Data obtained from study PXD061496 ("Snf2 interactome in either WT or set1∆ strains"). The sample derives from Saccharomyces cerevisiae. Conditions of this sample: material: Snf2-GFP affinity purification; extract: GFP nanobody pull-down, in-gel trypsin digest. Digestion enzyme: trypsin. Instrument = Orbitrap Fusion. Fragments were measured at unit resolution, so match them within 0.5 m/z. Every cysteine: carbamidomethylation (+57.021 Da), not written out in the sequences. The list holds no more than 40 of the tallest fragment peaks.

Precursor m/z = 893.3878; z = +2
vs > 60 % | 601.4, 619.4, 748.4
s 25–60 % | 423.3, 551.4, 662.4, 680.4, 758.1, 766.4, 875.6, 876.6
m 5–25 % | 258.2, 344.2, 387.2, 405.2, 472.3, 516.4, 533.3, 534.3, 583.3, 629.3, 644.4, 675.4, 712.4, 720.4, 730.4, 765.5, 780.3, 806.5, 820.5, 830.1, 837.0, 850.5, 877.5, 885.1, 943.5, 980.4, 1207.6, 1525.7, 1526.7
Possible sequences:
- (fo)-QDGSYTYHSTNKDNK: 85%
Modifications: formylation on the N-terminus
Calculated monoisotopic mass: 1784.7602 Da
Cleavages seen: 8 of 14
Protein match: Actin-like protein ARP9 (ARP9, Q05123)
Location: 47-61
Stretches of unproven order: Q1-D2, G3-Y5, T10-D13
Labelled peaks: 601.4: y5-NH3; 551.4: a5; 680.4: b6; 758.1: y13++; 662.4: b6-H2O; 534.3: b9++; 472.3: y8++; 806.5: y7; 820.5: b14++; 943.5: y8; 720.4: y12-H2O++; 1525.7: b13; 1526.7: b13 M+1; 980.4: b8; 1207.6: y10